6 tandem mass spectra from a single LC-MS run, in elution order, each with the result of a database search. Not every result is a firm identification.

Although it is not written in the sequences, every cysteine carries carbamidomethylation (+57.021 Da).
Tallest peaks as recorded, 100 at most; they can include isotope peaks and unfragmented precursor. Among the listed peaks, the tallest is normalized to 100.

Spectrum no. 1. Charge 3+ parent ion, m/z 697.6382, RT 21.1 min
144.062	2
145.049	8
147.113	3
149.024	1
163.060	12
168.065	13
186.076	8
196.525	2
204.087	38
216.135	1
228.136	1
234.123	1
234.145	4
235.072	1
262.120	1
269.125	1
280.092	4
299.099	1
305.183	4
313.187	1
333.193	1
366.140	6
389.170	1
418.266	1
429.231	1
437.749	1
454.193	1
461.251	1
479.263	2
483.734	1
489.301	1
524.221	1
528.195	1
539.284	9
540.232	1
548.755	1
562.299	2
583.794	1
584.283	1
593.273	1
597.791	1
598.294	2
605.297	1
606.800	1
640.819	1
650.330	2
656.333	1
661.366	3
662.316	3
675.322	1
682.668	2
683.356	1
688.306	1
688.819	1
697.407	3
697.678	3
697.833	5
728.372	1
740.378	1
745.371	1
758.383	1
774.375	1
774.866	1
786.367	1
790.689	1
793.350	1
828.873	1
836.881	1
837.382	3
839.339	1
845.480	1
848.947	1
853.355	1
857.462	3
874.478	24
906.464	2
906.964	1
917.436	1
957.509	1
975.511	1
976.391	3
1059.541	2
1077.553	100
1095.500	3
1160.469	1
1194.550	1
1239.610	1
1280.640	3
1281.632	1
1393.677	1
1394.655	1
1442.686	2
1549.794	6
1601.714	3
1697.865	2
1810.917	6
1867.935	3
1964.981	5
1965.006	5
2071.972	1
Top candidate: VN(+1216.42)VTQWK [0.90]
Formula: C86H139N13O46
Calculated monoisotopic mass: 2089.8937 Da
Mass error: -0.5 ppm
Intensity explained: 60%
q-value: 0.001
Species: Sordaria macrospora
Residues the ladder does not order: V1-N2, Q5-W6
Peak identities:
m/z 147.113: y1
m/z 168.065: HexNAc-2H2O oxonium
m/z 186.076: HexNAc-H2O oxonium
m/z 204.087: HexNAc oxonium
m/z 366.140: HexHexNAc oxonium
m/z 461.251: y3
m/z 539.284: Y1++
m/z 562.299: y4
m/z 661.366: y5
m/z 728.372: b6
m/z 874.478: Y0
m/z 1077.553: Y1
m/z 1280.640: Y2
m/z 1281.632: Y2 13C
m/z 1442.686: Y3

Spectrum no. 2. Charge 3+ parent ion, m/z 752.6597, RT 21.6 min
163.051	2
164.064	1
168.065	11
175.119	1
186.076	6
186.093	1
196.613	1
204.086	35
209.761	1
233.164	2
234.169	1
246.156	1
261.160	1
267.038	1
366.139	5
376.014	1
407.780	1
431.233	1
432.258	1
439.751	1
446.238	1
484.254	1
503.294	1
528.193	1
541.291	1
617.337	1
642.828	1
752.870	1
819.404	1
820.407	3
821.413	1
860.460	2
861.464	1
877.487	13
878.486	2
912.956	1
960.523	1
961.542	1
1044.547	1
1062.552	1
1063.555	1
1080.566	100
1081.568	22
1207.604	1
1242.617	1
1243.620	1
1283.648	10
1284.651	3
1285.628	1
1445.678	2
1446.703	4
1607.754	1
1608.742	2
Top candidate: FLN(+1378.48)ASVAR [0.90]
Formula: C91H150N14O51
Calculated monoisotopic mass: 2254.9574 Da
Mass error: -0.1 ppm
Intensity explained: 87%
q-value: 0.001
Species: Sordaria macrospora
Residues the ladder does not order: F1-L2, N3-A4, S5-R8
Peak identities:
m/z 168.065: HexNAc-2H2O oxonium
m/z 186.076: HexNAc-H2O oxonium
m/z 204.086: HexNAc oxonium
m/z 233.164: a2
m/z 234.169: a2 13C
m/z 366.139: HexHexNAc oxonium
m/z 432.258: y4
m/z 528.193: Hex2HexNAc oxonium
m/z 617.337: y6
m/z 877.487: Y0
m/z 878.486: Y0 13C
m/z 1080.566: Y1
m/z 1081.568: Y1 13C
m/z 1283.648: Y2
m/z 1284.651: Y2 13C
m/z 1445.678: Y3

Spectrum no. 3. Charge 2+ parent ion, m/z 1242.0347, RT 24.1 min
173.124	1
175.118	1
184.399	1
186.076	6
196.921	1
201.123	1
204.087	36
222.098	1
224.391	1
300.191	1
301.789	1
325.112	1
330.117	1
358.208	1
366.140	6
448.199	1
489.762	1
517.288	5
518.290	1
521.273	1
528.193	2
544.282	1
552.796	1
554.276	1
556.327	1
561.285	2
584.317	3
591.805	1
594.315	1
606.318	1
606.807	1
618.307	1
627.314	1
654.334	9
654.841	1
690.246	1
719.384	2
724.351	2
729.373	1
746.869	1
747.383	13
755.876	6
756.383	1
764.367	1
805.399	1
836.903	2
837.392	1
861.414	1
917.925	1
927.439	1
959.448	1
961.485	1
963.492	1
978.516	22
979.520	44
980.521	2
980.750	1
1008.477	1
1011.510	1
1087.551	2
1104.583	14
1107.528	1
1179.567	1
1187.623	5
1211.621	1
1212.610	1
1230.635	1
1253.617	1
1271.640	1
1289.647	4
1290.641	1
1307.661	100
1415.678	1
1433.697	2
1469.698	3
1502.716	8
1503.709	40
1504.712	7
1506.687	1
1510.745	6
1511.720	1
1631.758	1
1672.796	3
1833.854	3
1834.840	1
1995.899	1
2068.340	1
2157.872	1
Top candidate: SIVFHYPN(+1378.48)K [0.90]
Formula: C105H163N15O53
Calculated monoisotopic mass: 2482.0521 Da
Mass error: +1.1 ppm
Intensity explained: 54%
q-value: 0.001
Species: Sordaria macrospora
Residues the ladder does not order: S1-H5, P7-K9
Peak identities:
m/z 186.076: HexNAc-H2O oxonium
m/z 204.087: HexNAc oxonium
m/z 366.140: HexHexNAc oxonium
m/z 448.199: int. FHY
m/z 528.193: Hex2HexNAc oxonium
m/z 556.327: a5
m/z 584.317: b5
m/z 654.334: Y1++
m/z 654.841: Y1++ 13C
m/z 719.384: a6
m/z 729.373: b6-H2O
m/z 747.383: b6
m/z 755.876: Y2++
m/z 756.383: Y2++ 13C
m/z 836.903: Y3++
m/z 1104.583: Y0
m/z 1307.661: Y1
m/z 1510.745: Y2
m/z 1672.796: Y3

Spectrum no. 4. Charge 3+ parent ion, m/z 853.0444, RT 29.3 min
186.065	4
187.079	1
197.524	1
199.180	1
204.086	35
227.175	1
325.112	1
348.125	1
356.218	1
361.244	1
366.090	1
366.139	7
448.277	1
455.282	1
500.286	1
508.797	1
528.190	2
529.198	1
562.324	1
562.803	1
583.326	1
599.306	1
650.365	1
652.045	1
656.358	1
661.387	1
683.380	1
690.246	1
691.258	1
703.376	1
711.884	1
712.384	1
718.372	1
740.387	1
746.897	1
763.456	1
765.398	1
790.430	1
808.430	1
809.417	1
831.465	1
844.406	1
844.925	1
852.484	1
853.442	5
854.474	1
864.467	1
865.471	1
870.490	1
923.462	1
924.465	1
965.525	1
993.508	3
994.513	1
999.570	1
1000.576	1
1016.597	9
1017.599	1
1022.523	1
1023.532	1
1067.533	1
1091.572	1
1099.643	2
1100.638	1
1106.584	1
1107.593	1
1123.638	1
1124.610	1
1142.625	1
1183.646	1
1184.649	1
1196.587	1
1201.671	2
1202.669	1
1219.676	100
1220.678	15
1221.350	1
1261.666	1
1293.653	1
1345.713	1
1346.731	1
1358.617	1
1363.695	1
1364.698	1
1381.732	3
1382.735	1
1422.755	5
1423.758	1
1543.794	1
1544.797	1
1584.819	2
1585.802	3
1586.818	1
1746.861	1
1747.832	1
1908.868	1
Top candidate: no confident match

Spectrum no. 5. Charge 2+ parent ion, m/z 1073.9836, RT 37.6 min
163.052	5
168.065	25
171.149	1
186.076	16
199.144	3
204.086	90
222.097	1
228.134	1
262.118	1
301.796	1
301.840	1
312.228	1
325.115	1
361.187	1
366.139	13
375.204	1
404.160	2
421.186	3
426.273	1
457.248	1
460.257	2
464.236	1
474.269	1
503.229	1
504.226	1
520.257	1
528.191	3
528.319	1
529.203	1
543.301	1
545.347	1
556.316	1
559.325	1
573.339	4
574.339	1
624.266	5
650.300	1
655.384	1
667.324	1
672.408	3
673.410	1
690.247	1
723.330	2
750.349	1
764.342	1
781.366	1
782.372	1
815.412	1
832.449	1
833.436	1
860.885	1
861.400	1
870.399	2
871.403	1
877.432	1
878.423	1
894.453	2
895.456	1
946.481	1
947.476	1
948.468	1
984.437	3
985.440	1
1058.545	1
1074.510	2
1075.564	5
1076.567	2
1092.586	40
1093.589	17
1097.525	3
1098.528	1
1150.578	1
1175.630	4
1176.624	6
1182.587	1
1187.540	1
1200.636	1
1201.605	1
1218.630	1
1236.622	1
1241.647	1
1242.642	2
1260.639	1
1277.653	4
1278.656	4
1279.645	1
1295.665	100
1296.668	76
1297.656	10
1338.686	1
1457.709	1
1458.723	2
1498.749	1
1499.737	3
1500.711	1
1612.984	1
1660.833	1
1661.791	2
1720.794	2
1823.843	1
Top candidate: VVINFVCN(+1054.37)K [0.90]
Formula: C89H147N15O43S
Calculated monoisotopic mass: 2145.9498 Da
Mass error: +1.3 ppm
Intensity explained: 81%
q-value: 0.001
Species: Sordaria macrospora
Residues the ladder does not order: N4-F5, C7-K9
Peak identities:
m/z 168.065: HexNAc-2H2O oxonium
m/z 171.149: a2
m/z 186.076: HexNAc-H2O oxonium
m/z 199.144: b2
m/z 204.086: HexNAc oxonium
m/z 228.134: int. IN
m/z 262.118: int. NF
m/z 361.187: int. NFV
m/z 366.139: HexHexNAc oxonium
m/z 375.204: int. INF
m/z 404.160: y3-NH3
m/z 421.186: y3
m/z 474.269: int. VINF
m/z 520.257: y4
m/z 528.191: Hex2HexNAc oxonium
m/z 545.347: a5
m/z 556.316: b5-NH3
m/z 573.339: b5
m/z 574.339: b5 13C
m/z 655.384: b6-NH3
m/z 672.408: b6
m/z 673.410: b6 13C
m/z 764.342: y6-NH3
m/z 781.366: y6
m/z 782.372: y6 13C
m/z 894.453: y7
m/z 895.456: y7 13C
m/z 1092.586: Y0
m/z 1093.589: Y0 13C
m/z 1295.665: Y1
m/z 1296.668: Y1 13C

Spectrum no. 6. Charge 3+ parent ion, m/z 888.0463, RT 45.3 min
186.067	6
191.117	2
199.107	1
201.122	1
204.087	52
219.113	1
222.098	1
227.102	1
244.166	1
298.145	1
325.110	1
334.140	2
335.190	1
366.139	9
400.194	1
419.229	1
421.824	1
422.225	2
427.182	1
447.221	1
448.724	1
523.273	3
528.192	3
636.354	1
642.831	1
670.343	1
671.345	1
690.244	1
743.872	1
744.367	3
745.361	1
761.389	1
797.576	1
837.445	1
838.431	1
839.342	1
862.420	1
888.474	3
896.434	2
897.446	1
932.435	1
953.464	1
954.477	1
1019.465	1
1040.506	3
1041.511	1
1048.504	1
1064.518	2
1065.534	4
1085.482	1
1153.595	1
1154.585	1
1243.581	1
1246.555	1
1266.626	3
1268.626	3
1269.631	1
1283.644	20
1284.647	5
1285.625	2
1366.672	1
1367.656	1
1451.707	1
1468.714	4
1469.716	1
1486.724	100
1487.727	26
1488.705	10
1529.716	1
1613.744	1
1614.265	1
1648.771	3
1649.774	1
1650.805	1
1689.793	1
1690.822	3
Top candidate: AFDISN(+1378.48)LTSSTK [0.90]
Formula: C107H176N16O61
Calculated monoisotopic mass: 2661.1162 Da
Mass error: +0.3 ppm
Intensity explained: 78%
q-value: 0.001
Species: Sordaria macrospora
Residues the ladder does not order: A1-F2, I4-L7, S9-K12
Peak identities:
m/z 191.117: a2
m/z 201.122: int. IS
m/z 204.087: HexNAc oxonium
m/z 334.140: b3
m/z 366.139: HexHexNAc oxonium
m/z 422.225: y4
m/z 523.273: y5
m/z 528.192: Hex2HexNAc oxonium
m/z 743.872: Y1++
m/z 744.367: b7-NH3
m/z 1065.534: y10
m/z 1283.644: Y0
m/z 1284.647: Y0 13C
m/z 1486.724: Y1
m/z 1487.727: Y1 13C
m/z 1689.793: Y2

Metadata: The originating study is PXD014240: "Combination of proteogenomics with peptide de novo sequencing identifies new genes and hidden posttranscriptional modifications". The sample is from Sordaria macrospora. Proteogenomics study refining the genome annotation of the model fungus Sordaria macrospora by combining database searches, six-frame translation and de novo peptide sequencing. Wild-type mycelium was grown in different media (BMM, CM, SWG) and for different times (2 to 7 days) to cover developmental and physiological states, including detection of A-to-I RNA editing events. Proteolysis: trypsin.